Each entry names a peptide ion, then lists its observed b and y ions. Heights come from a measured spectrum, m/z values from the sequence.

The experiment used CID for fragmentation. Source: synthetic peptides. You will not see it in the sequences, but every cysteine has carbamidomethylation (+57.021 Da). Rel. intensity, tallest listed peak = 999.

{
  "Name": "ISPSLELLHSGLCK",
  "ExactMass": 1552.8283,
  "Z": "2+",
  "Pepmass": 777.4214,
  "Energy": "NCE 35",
  "mass": [677.363, 720.879, 701.340, 564.281, 814.424, 1056.551, 740.419, 990.562, 927.508, 477.249, 585.321, 1247.699, 1353.719, 853.503, 1077.594, 704.369, 627.335, 1407.730, 385.208, 307.143, 624.353, 1134.615, 1169.635, 1256.667, 495.785, 420.228, 498.292, 528.779, 464.258, 407.716, 539.301, 298.176],
  "intensity": [999, 171, 143, 141, 118, 108, 95, 84, 80, 55, 45, 43, 41, 38, 37, 37, 35, 29, 26, 25, 23, 20, 19, 18, 16, 12, 8, 8, 6, 6, 5, 1],
  "assignment": ["y12^2", "y13^2", "y6", "y5", "y7", "y9", "b7", "b9", "y8", "y4", "y10^2", "b12", "y12", "b8", "b10", "b13^2", "b6", "b13", "b4", "y2", "b12^2", "b11", "y10", "y11", "b9^2", "y3", "b5", "y9^2", "y8^2", "y7^2", "b10^2", "b3"]
}

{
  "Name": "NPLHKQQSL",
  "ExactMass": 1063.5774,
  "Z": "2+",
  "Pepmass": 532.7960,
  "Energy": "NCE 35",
  "mass": [740.405, 427.248, 475.775, 467.249, 603.346, 325.187, 462.246, 423.733, 370.706, 853.489, 212.103, 846.458, 219.134, 718.399, 590.341, 359.703, 347.193, 933.490, 950.542, 295.674, 231.627],
  "intensity": [999, 614, 596, 454, 428, 251, 228, 189, 161, 124, 105, 89, 86, 81, 69, 54, 49, 6, 4, 3, 1],
  "assignment": ["y6", "y7^2", "y8^2", "b8^2", "y5", "b3", "b4", "b7^2", "y6^2", "y7", "b2", "b7", "y2", "b6", "b5", "b6^2", "y3", "b8", "y8", "b5^2", "b4^2"]
}

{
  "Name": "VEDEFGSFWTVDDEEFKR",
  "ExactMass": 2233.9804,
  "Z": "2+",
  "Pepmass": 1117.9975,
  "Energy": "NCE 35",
  "mass": [1324.617, 1138.537, 938.421, 823.394, 708.367, 1037.490, 1003.942, 1471.685, 1615.739, 881.907, 946.429, 1558.717, 450.282, 1097.457, 579.325, 1762.807, 911.378, 1412.600, 808.373, 736.346, 1198.505, 1297.573, 764.310, 1527.627, 1068.463, 662.812, 779.862, 620.256, 473.188, 677.278, 1656.670, 569.772, 344.145, 1785.713, 1932.781, 1891.850],
  "intensity": [999, 929, 719, 668, 476, 468, 465, 400, 374, 312, 244, 201, 125, 118, 113, 98, 90, 85, 79, 66, 62, 60, 57, 57, 54, 45, 42, 33, 30, 22, 15, 15, 14, 9, 9, 5],
  "assignment": ["y10", "y9", "y7", "y6", "y5", "y8", "y16^2", "y11", "y13", "y14^2", "y15^2", "y12", "y3", "b9", "y4", "y14", "b8", "b12", "y13^2", "y11^2", "b10", "b11", "b7", "b13", "y17^2", "y10^2", "y12^2", "b5", "b4", "b6", "b14", "y9^2", "b3", "b15", "b16", "y15"]
}

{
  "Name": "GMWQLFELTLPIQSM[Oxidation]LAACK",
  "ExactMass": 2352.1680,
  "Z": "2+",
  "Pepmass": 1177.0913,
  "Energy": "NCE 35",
  "mass": [1134.565, 1247.649, 1106.534, 1348.696, 1219.618, 1005.486, 892.402, 1461.780, 1316.671, 796.369, 567.786, 763.360, 1590.823, 924.428, 1037.512, 1976.002, 1737.891, 449.218, 616.291, 378.181, 562.302, 1557.813, 869.449, 709.337, 1148.581, 503.207, 1850.975, 1791.881, 1429.755, 1904.965, 624.328, 731.394, 1644.845, 375.149, 1979.034],
  "intensity": [999, 181, 138, 135, 130, 97, 70, 57, 51, 40, 37, 35, 34, 24, 17, 17, 15, 15, 14, 14, 13, 12, 12, 10, 7, 6, 5, 5, 4, 4, 3, 2, 2, 2, 1],
  "assignment": ["y10", "y11", "b9", "y12", "b10", "b8", "b7", "y13", "b11", "y7", "y10^2", "b6", "y14", "y8", "y9", "b17", "y15", "y4", "b5", "y3", "y5", "b13", "y15^2", "y6", "y19^2", "b4", "y16", "b15", "b12", "b16", "y11^2", "y13^2", "b14", "b3", "y17"]
}